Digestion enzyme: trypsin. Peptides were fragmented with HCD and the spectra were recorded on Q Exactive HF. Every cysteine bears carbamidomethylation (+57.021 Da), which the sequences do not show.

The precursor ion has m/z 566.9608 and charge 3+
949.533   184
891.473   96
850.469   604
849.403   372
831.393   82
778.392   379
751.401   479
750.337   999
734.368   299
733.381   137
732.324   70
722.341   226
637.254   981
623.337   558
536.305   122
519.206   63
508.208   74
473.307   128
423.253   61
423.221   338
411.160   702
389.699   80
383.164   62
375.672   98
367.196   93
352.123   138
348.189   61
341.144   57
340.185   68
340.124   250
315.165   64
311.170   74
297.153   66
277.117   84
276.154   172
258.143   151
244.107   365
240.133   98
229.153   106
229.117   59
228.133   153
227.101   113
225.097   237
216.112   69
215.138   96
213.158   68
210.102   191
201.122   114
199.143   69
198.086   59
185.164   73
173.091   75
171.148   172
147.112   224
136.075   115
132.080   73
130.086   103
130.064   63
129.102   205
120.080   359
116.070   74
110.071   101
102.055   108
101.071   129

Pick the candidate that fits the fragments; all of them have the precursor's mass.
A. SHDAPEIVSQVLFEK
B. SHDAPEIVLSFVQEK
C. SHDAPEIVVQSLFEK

Answer C: SHDAPEIVVQSLFEK. Matching the b and y ions to the spectrum gives 14 for A, 12 for B and 16 for C.

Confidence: high
Fragment ions:
imm Q: 101.071
imm E: 102.055
imm H: 110.071
imm F: 120.080
y1-18: 129.102
y1-17: 130.086
y1: 147.112
internal-VV-28: 171.148
internal-IV-28: 185.164
internal-VV: 199.143
internal-SL: 201.122
internal-IV: 213.158
b2: 225.097
internal-PE: 227.101
internal-VQ: 228.133
y2-18: 258.143
y2: 276.154
internal-FE: 277.117
internal-VQS-18: 297.153
internal-VQS: 315.165
b3: 340.124
internal-PEI: 340.185
internal-SLF: 348.189
y6-18^2: 367.196
b7^2: 375.672
a4: 383.164
b4: 411.160
y3: 423.221
b5: 508.208
y4: 536.305
y5: 623.337
b6: 637.254
a7: 722.341
b7-18: 732.324
y6-18: 733.381
y6-17: 734.368
b7: 750.337
y6: 751.401
b8-18: 831.393
b8: 849.403
y7: 850.469
y8: 949.533